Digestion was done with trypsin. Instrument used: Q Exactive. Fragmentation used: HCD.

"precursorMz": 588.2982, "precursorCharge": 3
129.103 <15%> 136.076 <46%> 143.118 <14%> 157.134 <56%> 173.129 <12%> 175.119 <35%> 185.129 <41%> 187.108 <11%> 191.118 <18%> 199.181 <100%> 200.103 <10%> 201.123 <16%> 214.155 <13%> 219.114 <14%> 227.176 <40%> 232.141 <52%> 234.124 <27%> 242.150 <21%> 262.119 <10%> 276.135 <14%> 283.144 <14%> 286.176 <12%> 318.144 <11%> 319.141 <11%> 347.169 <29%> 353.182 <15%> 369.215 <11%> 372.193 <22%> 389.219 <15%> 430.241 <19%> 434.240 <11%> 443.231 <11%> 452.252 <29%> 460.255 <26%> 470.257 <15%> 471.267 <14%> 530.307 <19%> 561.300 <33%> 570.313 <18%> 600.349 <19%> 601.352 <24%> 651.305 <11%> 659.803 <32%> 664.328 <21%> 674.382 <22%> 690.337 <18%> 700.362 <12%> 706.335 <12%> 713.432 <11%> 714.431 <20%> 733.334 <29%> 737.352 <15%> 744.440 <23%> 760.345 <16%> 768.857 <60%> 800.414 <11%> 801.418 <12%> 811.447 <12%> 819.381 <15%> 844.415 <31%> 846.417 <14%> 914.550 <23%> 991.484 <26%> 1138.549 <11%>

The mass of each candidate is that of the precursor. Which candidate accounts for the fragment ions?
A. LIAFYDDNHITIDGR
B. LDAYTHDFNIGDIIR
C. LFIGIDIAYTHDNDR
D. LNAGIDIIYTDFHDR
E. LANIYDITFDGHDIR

A. Matched b and y ions stand at 11 for A, 1 for B, 1 for C, 1 for D and 3 for E.

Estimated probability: 99%
Ion assignments:
199.181 a2
768.857 y13 2+
232.141 y2
136.076 imm(Y)
227.176 b2
175.119 y1
561.300 y5
659.803 y11 2+
733.334 y12 2+
347.169 y3
460.255 y4
674.382 y6
760.345 y13-NH3 2+
811.447 y7
443.231 y4-NH3